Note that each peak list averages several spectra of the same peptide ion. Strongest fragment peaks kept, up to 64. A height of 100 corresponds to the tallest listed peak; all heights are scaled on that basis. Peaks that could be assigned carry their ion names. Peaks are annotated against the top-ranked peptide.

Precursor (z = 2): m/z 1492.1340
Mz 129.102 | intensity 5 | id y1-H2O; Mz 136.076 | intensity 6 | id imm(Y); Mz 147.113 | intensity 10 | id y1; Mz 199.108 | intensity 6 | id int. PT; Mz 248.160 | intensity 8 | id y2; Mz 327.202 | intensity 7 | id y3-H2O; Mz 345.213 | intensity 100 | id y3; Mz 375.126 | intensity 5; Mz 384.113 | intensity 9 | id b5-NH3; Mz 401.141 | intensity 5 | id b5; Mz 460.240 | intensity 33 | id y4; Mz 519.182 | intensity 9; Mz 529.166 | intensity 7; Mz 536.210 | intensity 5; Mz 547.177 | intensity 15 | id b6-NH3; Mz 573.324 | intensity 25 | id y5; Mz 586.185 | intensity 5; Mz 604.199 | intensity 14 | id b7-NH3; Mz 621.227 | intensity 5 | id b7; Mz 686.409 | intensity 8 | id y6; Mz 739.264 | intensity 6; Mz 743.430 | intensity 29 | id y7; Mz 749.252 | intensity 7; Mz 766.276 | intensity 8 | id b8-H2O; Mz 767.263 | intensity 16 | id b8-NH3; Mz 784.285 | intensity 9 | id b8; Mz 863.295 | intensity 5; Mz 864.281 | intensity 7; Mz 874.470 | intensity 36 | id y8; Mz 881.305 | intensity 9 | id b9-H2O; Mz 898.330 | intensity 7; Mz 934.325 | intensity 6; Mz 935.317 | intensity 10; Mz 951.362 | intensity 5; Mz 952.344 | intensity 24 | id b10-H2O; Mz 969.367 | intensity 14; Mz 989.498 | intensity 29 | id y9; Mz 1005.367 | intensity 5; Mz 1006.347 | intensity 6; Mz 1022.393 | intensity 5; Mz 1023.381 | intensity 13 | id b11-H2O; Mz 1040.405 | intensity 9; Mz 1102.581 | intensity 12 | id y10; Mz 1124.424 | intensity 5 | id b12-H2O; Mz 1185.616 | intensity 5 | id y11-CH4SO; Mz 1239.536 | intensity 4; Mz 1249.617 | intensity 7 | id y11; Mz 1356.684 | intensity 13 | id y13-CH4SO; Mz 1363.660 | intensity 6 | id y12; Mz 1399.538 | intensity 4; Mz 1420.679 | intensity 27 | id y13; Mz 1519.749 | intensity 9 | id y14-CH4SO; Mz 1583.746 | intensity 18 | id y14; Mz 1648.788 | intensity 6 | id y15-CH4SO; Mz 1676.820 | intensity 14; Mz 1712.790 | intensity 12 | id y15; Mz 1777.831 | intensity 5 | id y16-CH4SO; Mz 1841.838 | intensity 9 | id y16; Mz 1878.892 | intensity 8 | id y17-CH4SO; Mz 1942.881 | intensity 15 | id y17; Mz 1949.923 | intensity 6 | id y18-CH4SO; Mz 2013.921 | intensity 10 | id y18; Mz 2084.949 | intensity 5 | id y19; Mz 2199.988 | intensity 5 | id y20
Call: GGDGNYGYN[Deamidated]AATEEYGNM[Oxidation]IDMGILDPTK (confidence 0.99)
Modified residues: deamidation on N9 and oxidation on M18 | Elemental formula: C126H187N31O49S2 | Theoretical neutral mass: 2982.2535 Da | Explained intensity: 81% | Protein: Chaperonin GroEL (groEL, P0A6F5) | Protein's organism: Escherichia coli

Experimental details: Sample: Escherichia coli. Ion dissociation was performed by HCD.